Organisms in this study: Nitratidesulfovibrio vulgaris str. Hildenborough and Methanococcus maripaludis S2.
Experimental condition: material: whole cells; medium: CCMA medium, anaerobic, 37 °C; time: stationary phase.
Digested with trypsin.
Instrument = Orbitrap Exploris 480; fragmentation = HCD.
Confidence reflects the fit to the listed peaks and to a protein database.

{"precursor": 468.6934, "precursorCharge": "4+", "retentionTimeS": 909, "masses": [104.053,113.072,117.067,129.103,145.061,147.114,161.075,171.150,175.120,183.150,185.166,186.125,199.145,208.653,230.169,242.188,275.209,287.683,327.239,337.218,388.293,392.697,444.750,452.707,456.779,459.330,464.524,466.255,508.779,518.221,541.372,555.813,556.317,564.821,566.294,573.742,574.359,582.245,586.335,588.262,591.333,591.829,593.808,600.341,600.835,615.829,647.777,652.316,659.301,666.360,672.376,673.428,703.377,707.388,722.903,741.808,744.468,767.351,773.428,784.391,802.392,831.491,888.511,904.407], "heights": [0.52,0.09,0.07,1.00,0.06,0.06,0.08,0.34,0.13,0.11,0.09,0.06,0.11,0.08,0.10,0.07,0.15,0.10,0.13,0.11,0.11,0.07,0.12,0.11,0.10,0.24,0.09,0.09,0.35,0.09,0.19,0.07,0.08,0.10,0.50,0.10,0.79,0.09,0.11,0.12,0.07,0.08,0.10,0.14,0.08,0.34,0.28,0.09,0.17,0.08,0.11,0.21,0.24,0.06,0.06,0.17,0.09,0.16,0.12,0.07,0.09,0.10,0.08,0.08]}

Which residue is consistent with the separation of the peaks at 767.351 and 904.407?
The two peaks differ by 137.056; this matches histidine (H), residue mass 137.059.

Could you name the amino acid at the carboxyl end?
Arginine (R).

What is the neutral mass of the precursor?
1870.744 Da, i.e. (m/z − 1.00728) × 4.

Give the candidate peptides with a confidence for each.
GGMGSGMMQMHDGEGPHR, probability 99%

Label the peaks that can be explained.
104.05 = immonium M, 175.12 = y1, 452.71 = y8(2+), 466.26 = y4, 518.22 = y9(2+), 573.74 = y10-17(2+), 647.78 = y11(2+), 652.32 = y6, 741.81 = y13(2+), 767.35 = y7, 904.41 = y8
Likely interfering peptide: KVVTIKQDESAVDALKK, 4+, precursor 468.78. Ions: 147.11 = y1, 275.21 = y2, 327.24 = b3, 388.29 = y3, 459.33 = y4, 541.37 = b5, 574.36 = y5, 673.43 = y6, 744.47 = y7